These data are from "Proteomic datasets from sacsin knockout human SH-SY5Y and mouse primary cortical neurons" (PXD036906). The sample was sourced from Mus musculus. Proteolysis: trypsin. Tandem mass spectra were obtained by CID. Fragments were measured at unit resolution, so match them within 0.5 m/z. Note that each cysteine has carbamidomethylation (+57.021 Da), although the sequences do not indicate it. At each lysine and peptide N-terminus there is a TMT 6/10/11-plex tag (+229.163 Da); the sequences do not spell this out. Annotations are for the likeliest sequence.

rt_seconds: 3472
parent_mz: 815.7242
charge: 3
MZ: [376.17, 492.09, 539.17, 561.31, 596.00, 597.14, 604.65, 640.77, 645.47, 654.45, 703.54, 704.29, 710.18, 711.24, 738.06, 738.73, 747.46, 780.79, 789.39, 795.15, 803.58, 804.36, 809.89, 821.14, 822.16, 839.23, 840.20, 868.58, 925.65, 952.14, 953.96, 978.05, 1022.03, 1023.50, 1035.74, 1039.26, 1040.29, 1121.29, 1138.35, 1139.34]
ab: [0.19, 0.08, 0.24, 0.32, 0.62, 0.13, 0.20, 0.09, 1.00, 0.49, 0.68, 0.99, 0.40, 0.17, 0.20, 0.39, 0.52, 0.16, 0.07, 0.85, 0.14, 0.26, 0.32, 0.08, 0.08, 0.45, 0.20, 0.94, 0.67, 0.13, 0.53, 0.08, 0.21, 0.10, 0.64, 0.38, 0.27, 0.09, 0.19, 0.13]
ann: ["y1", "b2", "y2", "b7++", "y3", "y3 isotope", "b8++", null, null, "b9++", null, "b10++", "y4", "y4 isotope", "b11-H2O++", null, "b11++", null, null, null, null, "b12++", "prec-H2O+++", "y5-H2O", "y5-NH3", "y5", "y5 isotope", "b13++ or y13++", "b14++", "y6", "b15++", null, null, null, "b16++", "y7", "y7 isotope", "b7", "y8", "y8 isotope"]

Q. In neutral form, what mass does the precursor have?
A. Evaluating 3 × (m/z − 1.00728) gives 2444.151 Da.

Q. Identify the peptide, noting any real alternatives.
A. FDGCHCDSVVSLENGYK 99%

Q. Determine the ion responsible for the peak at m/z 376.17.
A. At m/z 376.17 the ion is y1, which denotes the last residue (K), charge 1+.